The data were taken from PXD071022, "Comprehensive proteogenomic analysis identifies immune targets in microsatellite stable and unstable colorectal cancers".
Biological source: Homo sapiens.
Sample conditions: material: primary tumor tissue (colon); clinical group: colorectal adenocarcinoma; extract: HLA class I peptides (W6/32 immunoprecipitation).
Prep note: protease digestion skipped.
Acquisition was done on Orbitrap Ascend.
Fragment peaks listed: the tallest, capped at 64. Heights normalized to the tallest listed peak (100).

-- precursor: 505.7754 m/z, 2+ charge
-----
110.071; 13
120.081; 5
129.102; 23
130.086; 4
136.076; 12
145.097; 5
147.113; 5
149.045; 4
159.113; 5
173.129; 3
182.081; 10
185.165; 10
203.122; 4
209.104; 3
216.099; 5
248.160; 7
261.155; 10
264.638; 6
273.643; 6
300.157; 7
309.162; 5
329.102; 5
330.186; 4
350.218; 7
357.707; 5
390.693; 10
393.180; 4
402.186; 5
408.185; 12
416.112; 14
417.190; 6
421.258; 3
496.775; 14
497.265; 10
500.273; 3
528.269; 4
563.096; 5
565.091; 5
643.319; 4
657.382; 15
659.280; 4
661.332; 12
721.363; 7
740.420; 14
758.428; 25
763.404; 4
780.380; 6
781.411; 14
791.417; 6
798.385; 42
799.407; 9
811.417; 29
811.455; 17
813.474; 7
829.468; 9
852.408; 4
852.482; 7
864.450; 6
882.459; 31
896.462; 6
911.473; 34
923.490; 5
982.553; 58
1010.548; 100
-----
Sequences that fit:
1) VLHAVHTAY (prob. 99%)
Molecular formula: C47H71N13O12; Precursor error: +1.7 ppm; Share of listed intensity explained: 48%; Bonds covered: 7 of 8; From protein: Nitric oxide synthase, inducible (NOS2, P35228); Species: Homo sapiens; Order taken from the database: V5-H6
Peak annotations:
-----
110.071; 13 (imm. H)
120.081; 5 (?)
129.102; 23 (?)
130.086; 4 (?)
136.076; 12 (imm. Y)
145.097; 5 (?)
147.113; 5 (?)
149.045; 4 (?)
159.113; 5 (?)
173.129; 3 (?)
182.081; 10 (y1)
185.165; 10 (a2)
203.122; 4 (?)
209.104; 3 (?)
216.099; 5 (?)
248.160; 7 (?)
261.155; 10 (?)
264.638; 6 (?)
273.643; 6 (?)
300.157; 7 (?)
309.162; 5 (?)
329.102; 5 (?)
330.186; 4 (?)
350.218; 7 (b3)
357.707; 5 (?)
390.693; 10 (y7-H2O^2+)
393.180; 4 (?)
402.186; 5 (?)
408.185; 12 (?)
416.112; 14 (?)
417.190; 6 (?)
421.258; 3 (b4)
496.775; 14 (?)
497.265; 10 (precursor-NH3^2+)
500.273; 3 (?)
528.269; 4 (?)
563.096; 5 (?)
565.091; 5 (?)
643.319; 4 (y6-H2O)
657.382; 15 (b6)
659.280; 4 (?)
661.332; 12 (y6)
721.363; 7 (?)
740.420; 14 (b7-H2O)
758.428; 25 (b7)
763.404; 4 (?)
780.380; 6 (y7-H2O)
781.411; 14 (?)
791.417; 6 (?)
798.385; 42 (y7)
799.407; 9 (?)
811.417; 29 (?)
811.455; 17 (b8-H2O)
813.474; 7 (?)
829.468; 9 (b8)
852.408; 4 (?)
852.482; 7 (?)
864.450; 6 (?)
882.459; 31 (?)
896.462; 6 (?)
911.473; 34 (y8)
923.490; 5 (?)
982.553; 58 (?)
1010.548; 100 (precursor)
-----